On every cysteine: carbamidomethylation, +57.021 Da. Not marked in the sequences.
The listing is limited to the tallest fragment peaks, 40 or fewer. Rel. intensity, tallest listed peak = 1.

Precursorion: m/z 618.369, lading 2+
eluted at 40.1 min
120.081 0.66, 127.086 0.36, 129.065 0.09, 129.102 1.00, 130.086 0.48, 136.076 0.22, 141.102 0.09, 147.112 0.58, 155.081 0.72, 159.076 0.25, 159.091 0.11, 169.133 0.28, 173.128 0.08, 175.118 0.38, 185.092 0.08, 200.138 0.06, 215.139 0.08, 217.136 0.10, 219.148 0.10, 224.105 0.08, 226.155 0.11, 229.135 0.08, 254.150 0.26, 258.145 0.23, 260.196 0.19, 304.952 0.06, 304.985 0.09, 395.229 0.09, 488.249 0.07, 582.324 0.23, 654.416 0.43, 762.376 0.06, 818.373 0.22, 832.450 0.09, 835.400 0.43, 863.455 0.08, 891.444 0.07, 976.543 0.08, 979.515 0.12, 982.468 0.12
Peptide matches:
  KGPEAVPPSLLK	0.90
PTMs: none; Molecular formula: C57H98N14O16; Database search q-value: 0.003; Source protein: Focadhesin (Focad, A2AKG8); Protein positions: 1374-1385; Taxon: Mus musculus; Observed mass: 1234.723 Da; Residues whose order the peaks leave open: K1-V6, P7-S9
Annotated peaks:
y(1)-H2O 129.102
y(1)-NH3 130.086
y(1) 147.112
y(2) 260.196
internal PPSL 395.229
b(6) 582.324
y(6) 654.416
b(9) 863.455
b(10) 976.543

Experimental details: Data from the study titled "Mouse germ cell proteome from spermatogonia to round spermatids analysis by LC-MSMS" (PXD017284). Species of origin: Mus musculus. Experimental condition: material: male germ cells; fraction: fraction 4. Enzymatic digestion was performed using trypsin. Recorded with HCD fragmentation (instrument: Q Exactive HF).